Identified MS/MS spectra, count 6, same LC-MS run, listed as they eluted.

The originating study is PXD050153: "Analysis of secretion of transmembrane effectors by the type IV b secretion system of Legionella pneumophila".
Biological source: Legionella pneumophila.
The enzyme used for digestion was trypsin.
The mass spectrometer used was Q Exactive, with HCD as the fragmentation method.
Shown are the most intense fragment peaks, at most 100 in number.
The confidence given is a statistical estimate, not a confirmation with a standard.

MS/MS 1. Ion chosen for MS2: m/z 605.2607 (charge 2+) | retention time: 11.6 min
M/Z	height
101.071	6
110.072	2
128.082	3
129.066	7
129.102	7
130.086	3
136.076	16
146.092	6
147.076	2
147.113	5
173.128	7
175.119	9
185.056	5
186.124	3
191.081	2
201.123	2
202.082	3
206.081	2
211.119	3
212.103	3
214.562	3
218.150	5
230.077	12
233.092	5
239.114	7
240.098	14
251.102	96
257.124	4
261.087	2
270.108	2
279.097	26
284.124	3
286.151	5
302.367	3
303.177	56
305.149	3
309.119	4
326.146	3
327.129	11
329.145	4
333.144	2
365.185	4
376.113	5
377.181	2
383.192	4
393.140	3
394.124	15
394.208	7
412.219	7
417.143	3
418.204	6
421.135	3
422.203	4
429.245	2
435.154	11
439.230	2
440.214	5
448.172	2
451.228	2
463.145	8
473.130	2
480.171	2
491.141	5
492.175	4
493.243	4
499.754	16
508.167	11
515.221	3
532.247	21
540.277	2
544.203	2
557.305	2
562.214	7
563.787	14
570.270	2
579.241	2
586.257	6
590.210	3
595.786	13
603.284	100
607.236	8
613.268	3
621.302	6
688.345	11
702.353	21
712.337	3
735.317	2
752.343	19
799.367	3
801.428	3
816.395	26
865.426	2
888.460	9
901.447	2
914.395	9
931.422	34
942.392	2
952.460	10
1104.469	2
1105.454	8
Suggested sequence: DYDNVANDQR - 0.99
Annotated peaks: 101.071 = Q immonium; 136.076 = Y immonium; 175.119 = y1; 202.082 = int. DN-CO; 230.077 = int. DN; 251.102 = a2; 261.087 = b2-H2O; 279.097 = b2; 286.151 = y2-NH3; 303.177 = y2; 329.145 = int. DNV; 376.113 = b3-H2O; 393.140 = int. YDN; 394.124 = b3; 418.204 = y3; 480.171 = a4; 491.141 = b4-NH3; 508.167 = b4; 515.221 = y4-NH3; 532.247 = y4; 579.241 = a5; 586.257 = y5-NH3; 590.210 = b5-NH3; 603.284 = y5; 607.236 = b5; 702.353 = y6; 799.367 = y7-NH3; 816.395 = y7; 914.395 = y8-NH3; 931.422 = y8

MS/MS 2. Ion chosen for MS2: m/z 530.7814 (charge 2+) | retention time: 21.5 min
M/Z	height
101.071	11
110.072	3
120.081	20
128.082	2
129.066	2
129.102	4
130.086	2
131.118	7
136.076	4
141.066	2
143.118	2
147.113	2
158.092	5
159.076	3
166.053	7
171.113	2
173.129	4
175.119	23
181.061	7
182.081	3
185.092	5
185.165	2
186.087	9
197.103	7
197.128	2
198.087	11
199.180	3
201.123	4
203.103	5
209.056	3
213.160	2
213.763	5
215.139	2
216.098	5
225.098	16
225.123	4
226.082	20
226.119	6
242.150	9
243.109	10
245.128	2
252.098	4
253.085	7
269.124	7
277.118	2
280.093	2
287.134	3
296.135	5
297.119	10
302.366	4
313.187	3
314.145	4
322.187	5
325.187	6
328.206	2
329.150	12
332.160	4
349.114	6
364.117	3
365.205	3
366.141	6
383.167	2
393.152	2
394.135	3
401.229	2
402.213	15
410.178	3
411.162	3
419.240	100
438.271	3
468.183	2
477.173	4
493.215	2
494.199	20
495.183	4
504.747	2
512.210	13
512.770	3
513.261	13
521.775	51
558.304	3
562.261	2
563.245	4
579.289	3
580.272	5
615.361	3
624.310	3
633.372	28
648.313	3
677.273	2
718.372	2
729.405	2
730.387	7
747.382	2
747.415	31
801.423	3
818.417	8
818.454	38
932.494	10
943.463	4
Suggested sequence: QNANTLPFR - 0.99
Annotated peaks: 101.071 = a1; 120.081 = F immonium; 158.092 = y1-NH3; 175.119 = y1; 186.087 = int. NA; 197.128 = int. TL-H2O; 198.087 = int. NT-H2O; 215.139 = int. TL; 216.098 = int. NT; 225.098 = b2-H2O; 226.082 = b2-NH3; 243.109 = b2; 245.128 = int. PF; 269.124 = int. ANT-H2O; 287.134 = int. ANT; 296.135 = b3-H2O; 297.119 = b3-NH3; 314.145 = b3; 322.187 = y2; 365.205 = y6-H2O++; 401.229 = y3-H2O; 402.213 = y3-NH3; 410.178 = b4-H2O; 411.162 = b4-NH3; 419.240 = y3; 512.210 = b5-NH3; 521.775 = prec-H2O++; 615.361 = y5-H2O; 624.310 = b6-H2O; 633.372 = y5; 729.405 = y6-H2O; 730.387 = y6-NH3; 747.415 = y6; 801.423 = y7-NH3; 818.454 = y7; 932.494 = y8

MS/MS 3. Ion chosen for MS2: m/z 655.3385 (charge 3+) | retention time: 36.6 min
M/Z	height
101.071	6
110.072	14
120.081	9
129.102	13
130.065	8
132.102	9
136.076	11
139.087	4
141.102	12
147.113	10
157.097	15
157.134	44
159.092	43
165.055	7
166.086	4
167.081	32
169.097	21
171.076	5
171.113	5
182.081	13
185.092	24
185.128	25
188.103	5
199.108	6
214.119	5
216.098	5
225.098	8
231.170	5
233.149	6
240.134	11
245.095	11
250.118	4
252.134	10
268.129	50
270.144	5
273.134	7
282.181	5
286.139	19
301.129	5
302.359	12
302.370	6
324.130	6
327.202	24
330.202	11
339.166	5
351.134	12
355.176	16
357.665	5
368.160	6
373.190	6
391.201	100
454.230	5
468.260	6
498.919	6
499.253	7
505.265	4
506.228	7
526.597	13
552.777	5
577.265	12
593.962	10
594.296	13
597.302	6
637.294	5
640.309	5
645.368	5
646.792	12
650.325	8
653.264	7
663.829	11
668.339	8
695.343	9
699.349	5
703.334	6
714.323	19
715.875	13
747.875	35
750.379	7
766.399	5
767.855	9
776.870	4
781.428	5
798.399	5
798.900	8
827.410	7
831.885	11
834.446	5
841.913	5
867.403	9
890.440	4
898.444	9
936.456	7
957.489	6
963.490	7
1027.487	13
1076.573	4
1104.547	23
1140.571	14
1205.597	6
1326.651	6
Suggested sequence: LAPSTPAWLEAIHADPM[+15.9949]K - 0.99
Annotated peaks: 110.072 = H immonium; 129.102 = y1-H2O; 147.113 = y1; 157.134 = a2; 159.092 = W immonium; 185.128 = b2; 252.134 = int. TPA-H2O; 268.129 = int. PST-H2O; 270.144 = int. TPA; 282.181 = b3; 286.139 = int. PST; 324.130 = int. HAD; 327.202 = y3-CH4SO; 355.176 = int. PAW; 357.665 = y6++; 373.190 = y3-H2O; 391.201 = y3; 454.230 = int. PSTPA; 468.260 = int. PAWL; 506.228 = y4; 577.265 = y5; 593.962 = y16+++; 594.296 = y16+++ M+1; 597.302 = int. PAWLE; 640.309 = int. PSTPAW; 650.325 = y6-CH4SO; 663.829 = y11++; 668.339 = int. PAWLEA; 699.349 = y12++; 714.323 = y6; 715.875 = y13-CH4SO++; 747.875 = y13++; 766.399 = y14-CH4SO++; 798.399 = y14++; 798.900 = y14++ M+1; 827.410 = y7; 834.446 = y8-CH4SO; 841.913 = y15++; 890.440 = y16++; 898.444 = y8; 963.490 = y9-CH4SO; 1027.487 = y9; 1076.573 = y10-CH4SO; 1140.571 = y10; 1326.651 = y11

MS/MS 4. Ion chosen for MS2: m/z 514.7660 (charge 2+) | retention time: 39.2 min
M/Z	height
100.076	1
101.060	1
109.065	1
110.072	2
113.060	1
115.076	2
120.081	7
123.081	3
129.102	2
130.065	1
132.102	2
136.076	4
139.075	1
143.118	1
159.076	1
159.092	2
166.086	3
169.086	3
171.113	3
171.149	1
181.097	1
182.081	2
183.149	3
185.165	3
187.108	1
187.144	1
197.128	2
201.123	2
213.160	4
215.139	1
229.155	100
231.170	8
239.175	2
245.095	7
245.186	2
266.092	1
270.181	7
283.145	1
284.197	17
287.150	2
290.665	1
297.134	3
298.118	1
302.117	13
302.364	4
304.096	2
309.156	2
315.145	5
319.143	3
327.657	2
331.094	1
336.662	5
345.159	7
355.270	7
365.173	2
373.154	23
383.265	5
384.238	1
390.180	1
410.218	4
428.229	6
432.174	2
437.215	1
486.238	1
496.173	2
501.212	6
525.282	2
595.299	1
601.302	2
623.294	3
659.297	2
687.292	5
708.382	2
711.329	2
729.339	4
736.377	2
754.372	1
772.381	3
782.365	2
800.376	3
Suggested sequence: QWIPM[+15.9949]GAPL - 0.99
Annotated peaks: 132.102 = y1; 159.092 = W immonium; 229.155 = y2; 287.150 = a2; 297.134 = b2-H2O; 298.118 = b2-NH3; 302.117 = int. PM[+15.9949]G; 315.145 = b2; 373.154 = int. PM[+15.9949]GA; 410.218 = b3-H2O; 428.229 = b3; 525.282 = b4; 601.302 = y6; 711.329 = b6-H2O; 729.339 = b6; 736.377 = b7-CH4SO; 772.381 = a7; 782.365 = b7-H2O; 800.376 = b7

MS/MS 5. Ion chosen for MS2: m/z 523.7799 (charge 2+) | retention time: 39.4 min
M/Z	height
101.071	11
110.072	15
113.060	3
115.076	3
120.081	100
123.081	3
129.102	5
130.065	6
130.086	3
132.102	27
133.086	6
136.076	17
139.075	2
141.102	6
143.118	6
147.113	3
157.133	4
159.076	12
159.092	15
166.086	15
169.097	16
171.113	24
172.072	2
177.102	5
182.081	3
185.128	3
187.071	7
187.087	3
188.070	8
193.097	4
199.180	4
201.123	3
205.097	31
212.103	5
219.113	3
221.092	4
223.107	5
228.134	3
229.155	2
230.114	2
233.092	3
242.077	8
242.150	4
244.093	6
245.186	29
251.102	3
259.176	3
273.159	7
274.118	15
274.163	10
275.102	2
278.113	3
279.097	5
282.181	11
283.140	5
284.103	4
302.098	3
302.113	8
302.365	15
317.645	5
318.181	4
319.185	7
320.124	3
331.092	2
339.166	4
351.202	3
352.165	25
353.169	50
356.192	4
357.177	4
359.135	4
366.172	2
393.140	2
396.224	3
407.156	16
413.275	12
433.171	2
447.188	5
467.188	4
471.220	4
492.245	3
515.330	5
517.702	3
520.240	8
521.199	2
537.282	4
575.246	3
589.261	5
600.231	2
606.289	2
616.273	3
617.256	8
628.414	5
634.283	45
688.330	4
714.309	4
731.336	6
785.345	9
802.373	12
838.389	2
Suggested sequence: YDQLNPALL - 0.99
Annotated peaks: 101.071 = Q immonium; 132.102 = y1; 136.076 = Y immonium; 245.186 = y2; 251.102 = a2; 279.097 = b2; 282.181 = int. PAL; 283.140 = int. NPA; 356.192 = int. QLN; 357.177 = int. DQL; 396.224 = int. LNPA; 407.156 = b3; 413.275 = y4; 471.220 = int. DQLN; 492.245 = a4; 520.240 = b4; 606.289 = a5; 616.273 = b5-H2O; 617.256 = b5-NH3; 634.283 = b5; 714.309 = b6-NH3; 731.336 = b6; 785.345 = b7-NH3; 802.373 = b7

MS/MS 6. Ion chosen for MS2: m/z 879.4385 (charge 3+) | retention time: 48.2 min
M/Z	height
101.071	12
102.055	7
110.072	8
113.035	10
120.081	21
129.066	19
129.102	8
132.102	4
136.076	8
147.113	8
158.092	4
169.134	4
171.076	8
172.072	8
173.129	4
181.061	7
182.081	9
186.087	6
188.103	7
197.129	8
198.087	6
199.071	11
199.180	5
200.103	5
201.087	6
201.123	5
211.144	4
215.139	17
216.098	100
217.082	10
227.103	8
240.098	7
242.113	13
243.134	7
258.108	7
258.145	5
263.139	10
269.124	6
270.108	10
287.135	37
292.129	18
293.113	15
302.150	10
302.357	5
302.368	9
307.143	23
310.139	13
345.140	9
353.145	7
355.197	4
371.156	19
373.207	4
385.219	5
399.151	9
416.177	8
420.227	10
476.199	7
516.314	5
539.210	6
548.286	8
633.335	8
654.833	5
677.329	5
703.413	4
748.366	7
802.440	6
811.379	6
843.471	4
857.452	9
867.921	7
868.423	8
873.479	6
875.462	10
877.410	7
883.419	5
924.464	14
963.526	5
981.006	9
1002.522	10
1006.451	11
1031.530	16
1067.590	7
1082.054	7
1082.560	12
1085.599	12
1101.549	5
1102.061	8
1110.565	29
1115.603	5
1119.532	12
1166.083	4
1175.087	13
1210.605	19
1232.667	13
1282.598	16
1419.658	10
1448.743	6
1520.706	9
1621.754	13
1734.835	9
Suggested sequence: TNAEGTTIILTTHYLEEAEQLC[+57.0215]K with an M+1 precursor - 0.99
Annotated peaks: 101.071 = Q immonium; 102.055 = E immonium; 110.072 = H immonium; 129.102 = y1-H2O; 136.076 = Y immonium; 147.113 = y1; 158.092 = int. NA-CO; 186.087 = int. NA; 188.103 = a2; 197.129 = int. TI-H2O; 198.087 = b2-H2O; 199.071 = b2-NH3; 201.087 = int. AE; 215.139 = int. TI; 216.098 = b2; 240.098 = int. EQ-H2O; 243.134 = int. LE; 258.108 = int. EQ; 269.124 = b3-H2O; 270.108 = b3-NH3; 287.135 = b3; 307.143 = y2; 373.207 = int. GTTI; 399.151 = b4-NH3; 416.177 = b4; 420.227 = y3; 548.286 = y4; 677.329 = y5; 748.366 = y6; 811.379 = y13++; 867.921 = y14++; 868.423 = y14++ M+1; 877.410 = y7; 924.464 = y15++; 981.006 = y16++; 1006.451 = y8; 1031.530 = y17++; 1082.054 = y18++; 1082.560 = y18++ M+1; 1101.549 = y19-H2O++; 1102.061 = y19-NH3++; 1110.565 = y19++; 1115.603 = b11; 1119.532 = y9; 1166.083 = y20-H2O++; 1175.087 = y20++; 1210.605 = y21++; 1282.598 = y10; 1419.658 = y11; 1520.706 = y12; 1621.754 = y13; 1734.835 = y14